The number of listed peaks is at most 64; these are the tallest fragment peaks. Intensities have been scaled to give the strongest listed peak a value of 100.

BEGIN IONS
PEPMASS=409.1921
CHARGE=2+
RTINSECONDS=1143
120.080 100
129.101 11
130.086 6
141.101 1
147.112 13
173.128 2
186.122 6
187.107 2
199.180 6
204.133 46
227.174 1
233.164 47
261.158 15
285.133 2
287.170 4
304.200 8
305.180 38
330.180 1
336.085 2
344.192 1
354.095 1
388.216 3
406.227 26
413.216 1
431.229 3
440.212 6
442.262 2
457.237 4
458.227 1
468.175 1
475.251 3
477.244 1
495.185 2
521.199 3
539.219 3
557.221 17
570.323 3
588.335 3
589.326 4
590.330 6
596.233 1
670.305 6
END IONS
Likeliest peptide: FIC(+47.98)TTGK
Estimated confidence: highly likely, 90%
Runners-up: n/a
Modified residues: trioxidation on C3; Formula: C34H56N8O13S; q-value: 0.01; Observed mass: 816.370 Da
Peak labels: 120.080 -> immonium F | 129.101 -> y(1)-H2O | 130.086 -> y(1)-NH3 | 147.112 -> y(1) | 186.122 -> y(2)-H2O | 187.107 -> y(2)-NH3 | 204.133 -> y(2) | 233.164 -> a(2) | 261.158 -> b(2) | 287.170 -> y(3)-H2O | 305.180 -> y(3) | 336.085 -> int. C(+47.98)TT-H2O | 354.095 -> int. C(+47.98)TT | 388.216 -> y(4)-H2O | 406.227 -> y(4) | 495.185 -> b(4)-H2O | 557.221 -> y(5) | 596.233 -> b(5)-H2O | 670.305 -> y(6)

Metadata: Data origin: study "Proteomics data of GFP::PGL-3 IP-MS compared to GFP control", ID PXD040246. Material from Caenorhabditis elegans was analysed. Sample conditions: material: embryos; treatment: heat stress (26 °C); extract: GFP-Trap immunoprecipitation. The sample was digested using trypsin. Peptides were fragmented with HCD and the spectra were recorded on Orbitrap Exploris 480.